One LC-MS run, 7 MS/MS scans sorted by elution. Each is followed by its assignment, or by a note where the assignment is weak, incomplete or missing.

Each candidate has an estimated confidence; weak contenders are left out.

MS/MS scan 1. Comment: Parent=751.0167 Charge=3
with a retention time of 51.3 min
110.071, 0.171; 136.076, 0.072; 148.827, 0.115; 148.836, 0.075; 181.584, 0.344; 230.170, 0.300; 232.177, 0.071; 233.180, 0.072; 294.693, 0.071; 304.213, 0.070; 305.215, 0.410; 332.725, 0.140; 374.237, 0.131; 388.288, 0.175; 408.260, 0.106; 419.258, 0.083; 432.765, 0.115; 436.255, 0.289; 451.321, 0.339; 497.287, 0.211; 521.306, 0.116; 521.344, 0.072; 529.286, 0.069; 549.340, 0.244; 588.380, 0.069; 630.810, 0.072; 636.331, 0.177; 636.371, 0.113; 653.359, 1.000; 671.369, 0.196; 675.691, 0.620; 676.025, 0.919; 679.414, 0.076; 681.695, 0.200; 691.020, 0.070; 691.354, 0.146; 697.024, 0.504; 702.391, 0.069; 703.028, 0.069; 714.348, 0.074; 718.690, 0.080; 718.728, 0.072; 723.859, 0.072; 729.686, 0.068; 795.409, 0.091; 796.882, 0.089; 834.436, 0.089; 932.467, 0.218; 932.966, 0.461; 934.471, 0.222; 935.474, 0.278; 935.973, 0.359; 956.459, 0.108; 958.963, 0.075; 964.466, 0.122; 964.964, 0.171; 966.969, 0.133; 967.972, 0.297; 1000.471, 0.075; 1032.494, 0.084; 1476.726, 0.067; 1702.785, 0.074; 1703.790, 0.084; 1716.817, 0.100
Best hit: [+304.2071]-MLSES[+79.9663]M[+15.9949]DESSM[+15.9949]RK[+304.2071] (fair)
Matched peaks: 304.21 [y2++] | 305.22 [intact tag] | 408.26 [a1] | 436.26 [b1] | 451.32 [y1] | 497.29 [y6-CH4SO++] | 521.34 [a2] | 529.29 [y6++] | 549.34 [b2] | 636.37 [b3] | 729.69 [prec-CH4SO+++] | 834.44 [b5-H3PO4]

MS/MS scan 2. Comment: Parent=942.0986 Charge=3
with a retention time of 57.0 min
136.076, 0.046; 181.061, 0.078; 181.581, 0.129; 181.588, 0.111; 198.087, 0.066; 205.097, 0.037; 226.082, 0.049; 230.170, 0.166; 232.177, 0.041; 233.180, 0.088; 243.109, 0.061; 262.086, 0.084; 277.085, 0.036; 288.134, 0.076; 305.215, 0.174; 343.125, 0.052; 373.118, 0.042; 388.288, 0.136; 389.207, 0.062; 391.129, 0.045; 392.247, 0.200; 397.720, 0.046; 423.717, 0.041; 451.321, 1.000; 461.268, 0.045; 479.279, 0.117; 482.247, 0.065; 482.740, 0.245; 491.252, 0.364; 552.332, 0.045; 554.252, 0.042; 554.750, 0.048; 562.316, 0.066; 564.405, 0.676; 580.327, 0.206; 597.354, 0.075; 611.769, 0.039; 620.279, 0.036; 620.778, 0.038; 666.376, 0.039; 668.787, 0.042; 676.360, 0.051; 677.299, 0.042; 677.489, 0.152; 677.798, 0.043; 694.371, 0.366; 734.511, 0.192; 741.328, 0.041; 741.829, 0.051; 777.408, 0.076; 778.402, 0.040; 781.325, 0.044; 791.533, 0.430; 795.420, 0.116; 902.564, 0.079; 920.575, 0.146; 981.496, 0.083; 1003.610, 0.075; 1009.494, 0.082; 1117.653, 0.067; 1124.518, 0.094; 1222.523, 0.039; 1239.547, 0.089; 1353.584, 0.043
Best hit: [+304.2071]-SSTNM[+15.9949]S[+79.9663]YDDNQNM[+15.9949]EGGLLK[+304.2071] (fair); else [+304.2071]-SSTNM[+15.9949]SY[+79.9663]DDNQNM[+15.9949]EGGLLK[+304.2071] (speculative)
These differ only in where the modification sits.
Matched peaks under the best match: 136.08 [immonium Y] | 243.11 [int. NQ] | 262.09 [int. NM[+15.9949]] | 277.09 [int. M[+15.9949]E] | 305.22 [intact tag] | 373.12 [int. NM[+15.9949]E-H2O] | 391.13 [int. NM[+15.9949]E] | 392.25 [b1] | 451.32 [y1] | 461.27 [b2-H2O] | 479.28 [b2] | 552.33 [a3] | 562.32 [b3-H2O] | 564.41 [y2] | 580.33 [b3] | 666.38 [a4] | 676.36 [b4-H2O] | 677.49 [y3] | 694.37 [b4] | 734.51 [y4] | 777.41 [b5-CH4SO] | 791.53 [y5] | 902.56 [y6-H2O] | 920.58 [y6] | 1003.61 [y7-CH4SO] | 1117.65 [y8-CH4SO] | 1124.52 [y17-H3PO4++]

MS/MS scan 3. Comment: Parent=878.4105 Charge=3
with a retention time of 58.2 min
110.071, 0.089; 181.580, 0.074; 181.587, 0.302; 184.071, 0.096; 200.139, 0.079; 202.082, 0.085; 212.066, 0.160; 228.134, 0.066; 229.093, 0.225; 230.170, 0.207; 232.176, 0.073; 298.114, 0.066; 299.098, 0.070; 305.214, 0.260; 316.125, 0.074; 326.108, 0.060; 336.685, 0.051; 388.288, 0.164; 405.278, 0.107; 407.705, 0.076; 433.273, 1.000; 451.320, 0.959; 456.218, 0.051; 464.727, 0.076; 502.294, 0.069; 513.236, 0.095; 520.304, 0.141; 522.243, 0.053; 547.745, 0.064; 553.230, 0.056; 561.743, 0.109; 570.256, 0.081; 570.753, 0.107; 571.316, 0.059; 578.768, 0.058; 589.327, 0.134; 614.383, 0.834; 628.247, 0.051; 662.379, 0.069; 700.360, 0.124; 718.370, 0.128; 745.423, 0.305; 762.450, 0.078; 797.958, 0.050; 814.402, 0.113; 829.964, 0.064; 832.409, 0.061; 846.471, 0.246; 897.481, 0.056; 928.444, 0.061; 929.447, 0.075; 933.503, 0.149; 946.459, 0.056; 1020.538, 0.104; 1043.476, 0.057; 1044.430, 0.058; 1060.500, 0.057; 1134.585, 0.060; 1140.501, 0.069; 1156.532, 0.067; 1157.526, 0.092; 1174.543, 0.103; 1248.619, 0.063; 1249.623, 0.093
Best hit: [+304.2071]-QSS[+79.9663]ENNNNINNSSTMYK[+304.2071] (good)
Molecular formula: C92[13C]14H172N27[15N]4O42PS
Theoretical neutral mass: 2632.2086 Da
Precursor mass error: +0.4 ppm
Matched peaks: 184.07 [int. NS-H2O] | 200.14 [int. NI-CO] | 202.08 [int. NS] | 228.13 [int. NI] | 229.09 [int. NN] | 298.11 [int. NNS-H2O] | 305.21 [intact tag] | 316.13 [int. NNS] | 405.28 [a1] | 433.27 [b1] | 451.32 [y1] | 456.22 [int. NNNI] | 502.29 [b2-H2O] | 520.30 [b2] | 589.33 [b3-H3PO4] | 614.38 [y2] | 718.37 [b4-H3PO4] | 745.42 [y3] | 832.41 [b5-H3PO4] | 846.47 [y4] | 933.50 [y5] | 946.46 [b6-H3PO4] | 1020.54 [y6] | 1044.43 [b6] | 1060.50 [b7-H3PO4] | 1134.59 [y7] | 1174.54 [b8-H3PO4] | 1248.62 [y8] | 1249.62 [y8 isotope]

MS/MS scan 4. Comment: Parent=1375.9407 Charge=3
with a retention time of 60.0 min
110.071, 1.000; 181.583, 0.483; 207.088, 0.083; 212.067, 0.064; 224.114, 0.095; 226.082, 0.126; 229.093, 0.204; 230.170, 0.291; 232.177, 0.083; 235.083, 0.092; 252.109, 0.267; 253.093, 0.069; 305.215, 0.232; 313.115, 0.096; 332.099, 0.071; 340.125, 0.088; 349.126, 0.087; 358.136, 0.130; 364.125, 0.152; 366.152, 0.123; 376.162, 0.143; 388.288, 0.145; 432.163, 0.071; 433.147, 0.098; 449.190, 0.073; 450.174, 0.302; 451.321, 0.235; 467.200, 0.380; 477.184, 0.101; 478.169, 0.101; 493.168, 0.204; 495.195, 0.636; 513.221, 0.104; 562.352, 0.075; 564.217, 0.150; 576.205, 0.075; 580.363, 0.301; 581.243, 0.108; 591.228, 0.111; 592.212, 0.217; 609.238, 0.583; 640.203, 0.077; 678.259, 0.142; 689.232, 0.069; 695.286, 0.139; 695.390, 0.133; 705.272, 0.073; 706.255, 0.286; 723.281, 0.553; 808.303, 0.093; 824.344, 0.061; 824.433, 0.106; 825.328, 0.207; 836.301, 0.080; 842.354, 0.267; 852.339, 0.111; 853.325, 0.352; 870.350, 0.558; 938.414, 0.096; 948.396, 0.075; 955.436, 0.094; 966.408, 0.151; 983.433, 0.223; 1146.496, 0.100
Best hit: [+42.0106]-SNNHNNFIYC[+57.0215]S[+79.9663]GTEDDHVNNAETGGK[+304.2071]EDEK[+304.2071] (tentative); else [+42.0106]-SNNHNNFIYC[+57.0215]SGTEDDHVNNAET[+79.9663]GGK[+304.2071]EDEK[+304.2071] (speculative); else [+42.0106]-SNNHNNFIYC[+57.0215]SGT[+79.9663]EDDHVNNAETGGK[+304.2071]EDEK[+304.2071] (speculative)
These differ only in where the modification sits.
Matched peaks under the best match: 110.07 [immonium H] | 224.11 [int. NH-CO] | 226.08 [b2-H2O] | 229.09 [int. NN] | 252.11 [int. NH] | 253.09 [int. DH] | 305.22 [intact tag] | 340.13 [b3-H2O] | 358.14 [b3] | 366.15 [int. NNH] | 376.16 [int. NNF] | 451.32 [y1] | 467.20 [a4] | 477.18 [b4-H2O] | 478.17 [b4-NH3] | 495.20 [b4] | 513.22 [int. HNNF] | 562.35 [y2-H2O] | 580.36 [y2] | 581.24 [a5] | 591.23 [b5-H2O] | 592.21 [b5-NH3] | 609.24 [b5] | 695.29 [a6] | 695.39 [y3] | 705.27 [b6-H2O] | 706.26 [b6-NH3] | 723.28 [b6] | 824.43 [y4] | 842.35 [a7] | 852.34 [b7-H2O] | 853.33 [b7-NH3] | 870.35 [b7] | 955.44 [a8] | 966.41 [b8-NH3] | 983.43 [b8] | 1146.50 [b9]

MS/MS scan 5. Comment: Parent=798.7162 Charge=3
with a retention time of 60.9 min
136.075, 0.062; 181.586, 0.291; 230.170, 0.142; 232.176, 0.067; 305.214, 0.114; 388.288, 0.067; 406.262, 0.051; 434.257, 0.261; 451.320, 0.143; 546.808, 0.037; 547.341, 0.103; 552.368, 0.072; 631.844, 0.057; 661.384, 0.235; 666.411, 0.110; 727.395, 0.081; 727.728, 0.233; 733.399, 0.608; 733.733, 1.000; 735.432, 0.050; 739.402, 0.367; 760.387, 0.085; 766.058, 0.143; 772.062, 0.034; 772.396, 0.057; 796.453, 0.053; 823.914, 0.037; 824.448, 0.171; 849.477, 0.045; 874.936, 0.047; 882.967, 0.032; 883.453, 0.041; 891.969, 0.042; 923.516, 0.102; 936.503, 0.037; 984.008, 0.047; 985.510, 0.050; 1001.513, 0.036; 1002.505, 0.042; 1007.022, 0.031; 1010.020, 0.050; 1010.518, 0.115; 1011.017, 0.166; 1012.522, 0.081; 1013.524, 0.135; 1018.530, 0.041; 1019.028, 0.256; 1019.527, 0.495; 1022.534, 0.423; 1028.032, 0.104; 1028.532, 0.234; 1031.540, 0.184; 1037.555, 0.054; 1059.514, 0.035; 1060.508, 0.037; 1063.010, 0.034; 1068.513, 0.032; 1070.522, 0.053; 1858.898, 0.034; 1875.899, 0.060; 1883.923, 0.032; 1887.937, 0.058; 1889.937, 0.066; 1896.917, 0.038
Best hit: [+304.2071]-ELNYVNS[+79.9663]RSNS[+79.9663]NTK[+304.2071] (good); else [+304.2071]-ELNYVNS[+79.9663]RS[+79.9663]NSNTK[+304.2071] (speculative)
These differ only in where the modification sits.
Molecular formula: C82[13C]14H160N24[15N]4O38P2
Theoretical neutral mass: 2393.1275 Da
Precursor mass error: -0.3 ppm
Matched peaks under the best match: 136.08 [immonium Y] | 305.21 [intact tag] | 406.26 [a1] | 434.26 [b1] | 451.32 [y1] | 546.81 [y7-H3PO4++] | 547.34 [b2] | 552.37 [y2] | 631.84 [b8-H3PO4++] | 661.38 [b3] | 666.41 [y3] | 735.43 [y4-H3PO4] | 766.06 [prec-H3PO4+++] | 796.45 [a4] | 824.45 [b4] | 849.48 [y5-H3PO4] | 923.52 [b5] | 936.50 [y6-H3PO4] | 1037.56 [b6]

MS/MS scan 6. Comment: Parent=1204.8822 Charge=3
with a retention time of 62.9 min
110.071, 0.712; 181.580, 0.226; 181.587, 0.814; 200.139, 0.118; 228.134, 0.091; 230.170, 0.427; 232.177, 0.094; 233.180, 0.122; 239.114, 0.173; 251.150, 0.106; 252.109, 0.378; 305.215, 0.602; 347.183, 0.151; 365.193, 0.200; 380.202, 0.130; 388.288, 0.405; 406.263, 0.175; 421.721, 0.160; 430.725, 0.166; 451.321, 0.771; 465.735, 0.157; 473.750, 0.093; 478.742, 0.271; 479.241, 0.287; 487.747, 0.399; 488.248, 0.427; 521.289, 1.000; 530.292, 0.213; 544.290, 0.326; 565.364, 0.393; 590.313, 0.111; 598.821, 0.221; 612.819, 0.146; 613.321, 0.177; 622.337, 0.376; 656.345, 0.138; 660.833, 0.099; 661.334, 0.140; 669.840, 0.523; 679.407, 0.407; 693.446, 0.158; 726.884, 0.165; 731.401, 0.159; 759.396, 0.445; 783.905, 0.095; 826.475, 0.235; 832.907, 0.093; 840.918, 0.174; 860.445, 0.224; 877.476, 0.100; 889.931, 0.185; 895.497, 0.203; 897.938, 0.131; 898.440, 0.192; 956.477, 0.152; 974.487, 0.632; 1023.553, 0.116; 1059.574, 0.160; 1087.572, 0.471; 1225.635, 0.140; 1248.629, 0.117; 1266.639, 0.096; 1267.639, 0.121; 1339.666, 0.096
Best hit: [+304.2071]-TDTHTNIHNINDNIENSSS[+79.9663]QS[+79.9663]FNNK[+304.2071] (tentative); else [+304.2071]-TDTHTNIHNINDNIENS[+79.9663]SSQS[+79.9663]FNNK[+304.2071] (speculative); else [+304.2071]-TDTHTNIHNINDNIENSS[+79.9663]SQS[+79.9663]FNNK[+304.2071] (speculative)
These differ only in where the modification sits.
Matched peaks under the best match: 110.07 [immonium H] | 200.14 [int. NI-CO] | 228.13 [int. NI] | 239.11 [int. TH] | 251.15 [int. IH] | 252.11 [int. HN] | 305.22 [intact tag] | 365.19 [int. NIH] | 380.20 [b4++] | 406.26 [b1] | 421.72 [b5-H2O++] | 430.73 [b5++] | 451.32 [y1] | 478.74 [b6-H2O++] | 479.24 [b6-H2O++ isotope] | 487.75 [b6++] | 488.25 [b6++ isotope] | 521.29 [b2] | 544.29 [b7++] | 565.36 [y2] | 612.82 [b8++] | 613.32 [b8++ isotope] | 622.34 [b3] | 660.83 [b9-H2O++] | 661.33 [b9-H2O++ isotope] | 669.84 [b9++] | 679.41 [y3] | 731.40 [a4] | 759.40 [b4] | 826.48 [y4] | 840.92 [b12++] | 860.45 [b5] | 895.50 [y5-H3PO4] | 897.94 [b13++] | 898.44 [b13++ isotope] | 956.48 [b6-H2O] | 974.49 [b6] | 1023.55 [y6-H3PO4] | 1059.57 [a7] | 1087.57 [b7]

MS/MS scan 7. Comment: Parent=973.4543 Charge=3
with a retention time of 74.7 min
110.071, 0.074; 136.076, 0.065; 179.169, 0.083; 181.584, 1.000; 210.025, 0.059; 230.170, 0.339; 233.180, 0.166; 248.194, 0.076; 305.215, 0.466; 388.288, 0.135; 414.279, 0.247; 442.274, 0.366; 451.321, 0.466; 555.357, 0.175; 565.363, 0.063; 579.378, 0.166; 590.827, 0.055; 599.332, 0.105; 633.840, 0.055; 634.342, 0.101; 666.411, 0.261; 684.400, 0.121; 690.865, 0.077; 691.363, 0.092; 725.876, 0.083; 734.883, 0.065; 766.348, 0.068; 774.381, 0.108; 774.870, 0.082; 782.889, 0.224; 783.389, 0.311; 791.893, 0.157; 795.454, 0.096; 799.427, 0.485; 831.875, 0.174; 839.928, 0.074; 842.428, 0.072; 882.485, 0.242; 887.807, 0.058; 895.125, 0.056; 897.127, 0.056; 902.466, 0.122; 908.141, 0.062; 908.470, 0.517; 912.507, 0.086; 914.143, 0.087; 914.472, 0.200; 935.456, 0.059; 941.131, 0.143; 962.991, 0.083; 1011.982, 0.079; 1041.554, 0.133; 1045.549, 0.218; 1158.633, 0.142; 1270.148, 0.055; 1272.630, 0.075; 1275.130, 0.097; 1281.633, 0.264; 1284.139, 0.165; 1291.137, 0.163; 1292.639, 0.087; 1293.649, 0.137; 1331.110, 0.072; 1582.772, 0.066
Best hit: [+304.2071]-HLEDLERS[+79.9663]NS[+79.9663]DIYSESQK[+304.2071] (firm)
Molecular formula: C105[13C]14H192N28[15N]4O48P2
Theoretical neutral mass: 2917.3393 Da
Precursor mass error: +0.6 ppm
Matched peaks: 110.07 [immonium H] | 136.08 [immonium Y] | 305.22 [intact tag] | 414.28 [a1] | 442.27 [b1] | 451.32 [y1] | 555.36 [b2] | 579.38 [y2] | 599.33 [b7++] | 633.84 [b8-H3PO4++] | 666.41 [y3] | 684.40 [b3] | 690.87 [b9-H3PO4++] | 691.36 [b9-H3PO4++ isotope] | 795.45 [y4] | 799.43 [b4] | 831.88 [b11-H3PO4++] | 882.49 [y5] | 912.51 [b5] | 1041.55 [b6] | 1045.55 [y6] | 1158.63 [y7]

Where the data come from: The sample comes from Plasmodium falciparum 3D7. Recorded for this sample: strain: 3D7; material: schizonts; treatment: compound 2 for 2 h then washout for 15 min; extract: phosphopeptides (SMOAC TiO2 and Fe-NTA), high pH reversed-phase fraction; tmt mix: PKG-GFP control, pkg T695A and pkg T695E lines (rapamycin treated), 3 biological x 2 technical replicates; fraction: 4. The sample was digested using trypsin. Measured on Orbitrap Eclipse (HCD).